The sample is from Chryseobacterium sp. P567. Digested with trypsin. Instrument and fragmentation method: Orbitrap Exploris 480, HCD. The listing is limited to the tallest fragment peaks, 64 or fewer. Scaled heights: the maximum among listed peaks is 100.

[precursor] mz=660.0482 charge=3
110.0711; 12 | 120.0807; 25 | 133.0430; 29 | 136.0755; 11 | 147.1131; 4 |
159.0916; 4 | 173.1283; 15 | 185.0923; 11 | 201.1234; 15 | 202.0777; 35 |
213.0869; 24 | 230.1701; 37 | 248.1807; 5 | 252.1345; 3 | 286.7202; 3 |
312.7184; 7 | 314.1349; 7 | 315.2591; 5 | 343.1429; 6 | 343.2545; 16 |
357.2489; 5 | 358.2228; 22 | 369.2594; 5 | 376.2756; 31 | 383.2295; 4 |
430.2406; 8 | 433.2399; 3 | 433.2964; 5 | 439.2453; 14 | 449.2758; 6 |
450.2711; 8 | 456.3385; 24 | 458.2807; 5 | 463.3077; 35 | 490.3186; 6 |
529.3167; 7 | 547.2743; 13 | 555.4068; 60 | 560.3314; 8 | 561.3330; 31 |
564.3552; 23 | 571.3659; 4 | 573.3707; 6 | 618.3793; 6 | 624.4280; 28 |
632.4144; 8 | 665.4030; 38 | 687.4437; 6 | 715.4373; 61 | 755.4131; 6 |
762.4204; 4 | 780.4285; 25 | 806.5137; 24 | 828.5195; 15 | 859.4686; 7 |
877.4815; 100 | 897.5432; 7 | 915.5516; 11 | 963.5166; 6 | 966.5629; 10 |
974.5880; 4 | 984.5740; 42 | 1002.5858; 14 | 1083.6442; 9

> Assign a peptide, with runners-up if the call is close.
[+229.1629]-ILVC[+57.0215]ISSVPDTTSK[+229.1629]
Probability correct: 0.99

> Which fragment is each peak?
376.2756 [y1], 463.3077 [y2], 564.3552 [y3], 665.4030 [y4], 780.4285 [y5], 877.4815 [y6], 439.2453 [y6 2+], 343.2545 [b1], 456.3385 [b2], 555.4068 [b3], 715.4373 [b4], 828.5195 [b5], 915.5516 [b6], 1002.5858 [b7], 762.4204 [y5-H2O], 859.4686 [y6-H2O], 430.2406 [y6-H2O 2+], 897.5432 [b6-H2O], 984.5740 [b7-H2O], 1083.6442 [b8-H2O], 315.2591 [a1], 687.4437 [a4], 974.5880 [a7], 173.1283 [internal IS-CO], 185.0923 [internal PD-CO], 201.1234 [internal IS], 213.0869 [internal PD], 314.1349 [internal PDT], 133.0430 [imm(C(cam))], 230.1701 [whole tag]